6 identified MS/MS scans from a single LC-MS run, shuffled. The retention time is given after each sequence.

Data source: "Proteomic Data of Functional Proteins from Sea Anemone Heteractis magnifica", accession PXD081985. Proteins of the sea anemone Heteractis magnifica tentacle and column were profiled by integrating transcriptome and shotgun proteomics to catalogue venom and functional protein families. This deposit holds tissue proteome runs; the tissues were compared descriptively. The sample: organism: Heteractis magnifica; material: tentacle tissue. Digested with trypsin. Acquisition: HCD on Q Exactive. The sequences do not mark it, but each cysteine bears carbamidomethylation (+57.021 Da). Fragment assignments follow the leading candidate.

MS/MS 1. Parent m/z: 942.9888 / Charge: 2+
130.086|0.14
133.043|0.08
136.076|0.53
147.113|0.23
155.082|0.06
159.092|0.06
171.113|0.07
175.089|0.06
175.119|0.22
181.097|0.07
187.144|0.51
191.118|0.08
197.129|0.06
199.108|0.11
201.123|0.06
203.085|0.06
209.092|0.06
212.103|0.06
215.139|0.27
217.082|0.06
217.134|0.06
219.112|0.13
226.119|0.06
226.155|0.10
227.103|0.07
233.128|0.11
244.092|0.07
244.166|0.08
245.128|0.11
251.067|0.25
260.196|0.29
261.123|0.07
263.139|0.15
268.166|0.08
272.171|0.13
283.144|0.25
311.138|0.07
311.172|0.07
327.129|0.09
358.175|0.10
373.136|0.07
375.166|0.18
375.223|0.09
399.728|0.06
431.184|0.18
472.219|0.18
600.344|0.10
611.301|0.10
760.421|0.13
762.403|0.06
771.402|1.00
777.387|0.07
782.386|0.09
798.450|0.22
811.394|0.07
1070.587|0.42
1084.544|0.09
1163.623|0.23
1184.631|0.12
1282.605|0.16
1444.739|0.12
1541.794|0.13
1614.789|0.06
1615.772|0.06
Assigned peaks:
- 147.113: y1 +K
- 260.196: y2 +L
- 375.223: y3 +D
- 760.421: y7
- 1070.587: y10 +PNV
- 1184.631: y11 +N
- 1444.739: y13 +PY
- 1541.794: y14 +P
- 771.402: y14++
- 215.139: b2 +TI
- 130.086: y1-NH3
- 762.403: y14-H2O++
- 197.129: b2-H2O
- 187.144: a2
- 199.108: int(EP-CO)
- 209.092: int(EP-H2O)
- 212.103: int(NP)
- 227.103: int(EP)
- 233.128: int(PY-CO)
- 261.123: int(PY)
- 311.172: int(PNV)
- 358.175: int(PPY)
- 375.166: int(PYN)
- 472.219: int(PPYN)
- 136.076: Y immonium
Leading candidate: TIEPPYNPNVSGQLDLK
Confidence: almost certain, 99%
RT (min): 43.4

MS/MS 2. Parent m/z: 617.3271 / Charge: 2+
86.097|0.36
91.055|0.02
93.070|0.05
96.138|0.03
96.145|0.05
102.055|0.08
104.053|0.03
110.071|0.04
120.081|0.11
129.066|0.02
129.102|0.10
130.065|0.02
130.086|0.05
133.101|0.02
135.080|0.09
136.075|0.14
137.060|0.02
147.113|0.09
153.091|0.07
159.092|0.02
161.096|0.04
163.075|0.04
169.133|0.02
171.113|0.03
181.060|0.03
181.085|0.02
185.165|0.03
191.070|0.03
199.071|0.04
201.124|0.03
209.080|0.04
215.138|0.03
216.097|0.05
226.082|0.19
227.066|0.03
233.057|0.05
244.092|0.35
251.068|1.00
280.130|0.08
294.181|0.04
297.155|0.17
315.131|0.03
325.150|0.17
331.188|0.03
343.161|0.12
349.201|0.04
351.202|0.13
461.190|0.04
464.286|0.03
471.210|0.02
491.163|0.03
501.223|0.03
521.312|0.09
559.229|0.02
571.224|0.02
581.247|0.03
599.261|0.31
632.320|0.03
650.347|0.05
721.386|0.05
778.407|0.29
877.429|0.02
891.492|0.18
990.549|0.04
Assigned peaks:
- 147.113: y1 +K
- 294.181: y2 +F
- 351.202: y3 +G
- 464.286: y4 +L
- 521.312: y5 +G
- 650.347: y6 +E
- 721.386: y7 +A
- 778.407: y8 +G
- 891.492: y9 +L
- 244.092: b2 +EN
- 343.161: b3 +V
- 129.102: y1-H2O
- 130.086: y1-NH3
- 226.082: b2-H2O
- 227.066: b2-NH3
- 325.150: b3-H2O
- 102.055: a1
- 216.097: a2
- 129.066: int(GA)
- 171.113: int(LG)
- 315.131: int(GAEG)
- 86.097: L/I immonium
- 120.081: F immonium
Leading candidate: ENVLGAEGLGFK
Confidence: almost certain, 99%
RT (min): 38.1

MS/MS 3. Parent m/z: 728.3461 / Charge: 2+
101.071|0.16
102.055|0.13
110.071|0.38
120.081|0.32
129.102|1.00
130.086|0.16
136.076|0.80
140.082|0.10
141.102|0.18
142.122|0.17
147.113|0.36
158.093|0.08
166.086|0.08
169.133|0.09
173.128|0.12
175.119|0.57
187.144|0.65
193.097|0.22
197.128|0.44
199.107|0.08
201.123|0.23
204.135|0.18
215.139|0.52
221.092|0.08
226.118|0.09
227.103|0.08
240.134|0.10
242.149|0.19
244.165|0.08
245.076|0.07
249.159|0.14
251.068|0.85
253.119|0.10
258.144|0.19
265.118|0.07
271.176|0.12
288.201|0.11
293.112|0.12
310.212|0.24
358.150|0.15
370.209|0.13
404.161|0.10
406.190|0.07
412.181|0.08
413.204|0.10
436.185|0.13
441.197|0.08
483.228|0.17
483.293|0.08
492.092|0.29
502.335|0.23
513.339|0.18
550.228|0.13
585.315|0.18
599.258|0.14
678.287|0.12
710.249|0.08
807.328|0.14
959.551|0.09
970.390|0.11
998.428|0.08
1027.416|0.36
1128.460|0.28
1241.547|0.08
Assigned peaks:
- 147.113: y1 +K
- 436.185: y3 +CE
- 550.228: y4 +N
- 678.287: y5 +Q
- 807.328: y6 +E
- 970.390: y7 +Y
- 1027.416: y8 +G
- 1128.460: y9 +T
- 1241.547: y10 +L
- 215.139: b2 +IT
- 129.102: y1-H2O
- 130.086: y1-NH3
- 258.144: y2-H2O
- 197.128: b2-H2O
- 310.212: b3-H2O
- 187.144: a2
- 101.071: Q immonium
- 102.055: E immonium
- 136.076: Y immonium
Leading candidate: ITLTGYEQNCEK
Confidence: almost certain, 99%
RT (min): 16.9

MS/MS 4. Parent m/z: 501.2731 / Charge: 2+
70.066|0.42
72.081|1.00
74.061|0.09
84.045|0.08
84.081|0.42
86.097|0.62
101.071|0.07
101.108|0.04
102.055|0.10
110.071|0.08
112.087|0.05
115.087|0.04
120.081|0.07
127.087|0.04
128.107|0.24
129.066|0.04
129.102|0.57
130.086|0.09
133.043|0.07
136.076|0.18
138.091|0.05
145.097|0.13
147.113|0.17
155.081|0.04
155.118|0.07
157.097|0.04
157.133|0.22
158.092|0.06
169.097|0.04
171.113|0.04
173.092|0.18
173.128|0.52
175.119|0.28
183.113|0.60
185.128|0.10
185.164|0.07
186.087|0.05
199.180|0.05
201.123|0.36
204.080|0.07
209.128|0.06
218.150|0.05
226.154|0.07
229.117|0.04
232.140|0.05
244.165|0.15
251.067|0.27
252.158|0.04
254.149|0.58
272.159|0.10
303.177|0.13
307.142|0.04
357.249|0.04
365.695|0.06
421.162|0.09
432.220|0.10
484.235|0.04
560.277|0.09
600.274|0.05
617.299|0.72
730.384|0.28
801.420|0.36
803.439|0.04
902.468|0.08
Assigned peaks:
- 175.119: y1 +R
- 232.140: y2 +G
- 303.177: y3 +A
- 432.220: y4 +E
- 560.277: y5 +Q
- 617.299: y6 +G
- 730.384: y7 +L
- 365.695: y7++
- 801.420: y8 +A
- 902.468: y9 +T
- 201.123: b2 +VT
- 272.159: b3 +A
- 158.092: y1-NH3
- 600.274: y6-NH3
- 183.113: b2-H2O
- 254.149: b3-H2O
- 173.128: a2
- 244.165: a3
- 129.066: int(AG)
- 145.097: int(TA-CO)
- 155.081: int(TA-H2O)
- 157.133: int(AL-CO)
- 171.113: int(LG)
- 173.092: int(TA)
- 185.128: int(AL)
- 186.087: int(GQ)
- 72.081: V immonium
- 74.061: T immonium
- 84.045: E-H2O immonium
- 86.097: L/I immonium
- 101.071: Q immonium
- 102.055: E immonium
- 112.087: R-NH3 immonium
Leading candidate: VTALGQEAGR
Confidence: almost certain, 99%
RT (min): 9.0

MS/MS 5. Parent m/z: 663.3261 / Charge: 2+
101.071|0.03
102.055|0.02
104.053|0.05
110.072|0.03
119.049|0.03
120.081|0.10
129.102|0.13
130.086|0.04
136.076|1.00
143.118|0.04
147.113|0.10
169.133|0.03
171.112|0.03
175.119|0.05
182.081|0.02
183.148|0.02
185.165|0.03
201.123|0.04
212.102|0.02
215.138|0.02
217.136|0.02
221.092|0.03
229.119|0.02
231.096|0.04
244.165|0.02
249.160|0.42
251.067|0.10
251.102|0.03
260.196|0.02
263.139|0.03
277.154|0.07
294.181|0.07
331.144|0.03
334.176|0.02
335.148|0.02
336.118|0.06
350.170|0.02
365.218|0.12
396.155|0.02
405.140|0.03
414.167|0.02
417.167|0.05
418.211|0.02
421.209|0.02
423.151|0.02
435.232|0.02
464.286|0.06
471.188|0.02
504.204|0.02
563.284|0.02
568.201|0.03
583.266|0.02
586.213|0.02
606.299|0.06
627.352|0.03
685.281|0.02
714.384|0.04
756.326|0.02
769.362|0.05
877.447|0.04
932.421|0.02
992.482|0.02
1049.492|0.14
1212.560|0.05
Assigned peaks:
- 147.113: y1 +K
- 294.181: y2 +F
- 365.218: y3 +A
- 464.286: y4 +V
- 627.352: y5 +Y
- 714.384: y6 +S
- 877.447: y7 +Y
- 992.482: y8 +D
- 1049.492: y9 +G
- 1212.560: y10 +Y
- 277.154: b2 +IY
- 334.176: b3 +G
- 129.102: y1-H2O
- 130.086: y1-NH3
- 249.160: a2
- 143.118: int(VA-CO)
- 171.112: int(VA)
- 221.092: int(YG)
- 251.102: int(YS)
- 263.139: int(YV)
- 336.118: int(YGD)
- 350.170: int(SYV)
- 396.155: int(YSY-H2O)
- 414.167: int(YSY)
- 421.209: int(SYVA)
- 423.151: int(GDYS)
- 120.081: F immonium
- 136.076: Y immonium
Leading candidate: IYGDYSYVAFK
Confidence: almost certain, 99%
RT (min): 36.3

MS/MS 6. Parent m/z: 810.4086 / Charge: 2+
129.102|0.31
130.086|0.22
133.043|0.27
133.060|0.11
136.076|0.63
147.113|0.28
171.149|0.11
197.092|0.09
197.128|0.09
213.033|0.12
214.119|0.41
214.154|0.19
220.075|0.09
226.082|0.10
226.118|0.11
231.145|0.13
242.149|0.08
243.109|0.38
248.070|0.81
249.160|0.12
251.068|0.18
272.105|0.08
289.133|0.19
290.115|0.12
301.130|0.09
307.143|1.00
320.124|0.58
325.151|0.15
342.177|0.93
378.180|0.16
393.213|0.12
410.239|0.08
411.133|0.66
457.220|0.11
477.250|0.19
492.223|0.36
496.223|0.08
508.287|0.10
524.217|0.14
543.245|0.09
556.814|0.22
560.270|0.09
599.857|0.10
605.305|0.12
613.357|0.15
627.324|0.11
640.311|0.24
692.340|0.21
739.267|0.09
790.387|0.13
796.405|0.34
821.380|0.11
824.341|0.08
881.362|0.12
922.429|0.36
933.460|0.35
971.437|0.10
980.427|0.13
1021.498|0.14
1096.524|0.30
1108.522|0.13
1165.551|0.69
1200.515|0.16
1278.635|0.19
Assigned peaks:
- 147.113: y1 +K
- 307.143: y2 +C
- 378.180: y3 +A
- 492.223: y4 +N
- 605.305: y5 +I
- 692.340: y6 +S
- 821.380: y7 +E
- 922.429: y8 +T
- 1021.498: y9 +V
- 1108.522: y10 +S
- 1165.551: y11 +G
- 1278.635: y12 +I
- 214.119: b2 +VN
- 342.177: b3 +Q
- 129.102: y1-H2O
- 130.086: y1-NH3
- 289.133: y2-H2O
- 290.115: y2-NH3
- 197.092: b2-NH3
- 325.151: b3-NH3
- 133.043: C(cam) immonium
Leading candidate: VNQIGSVTESINACK
Confidence: almost certain, 99%
RT (min): 23.5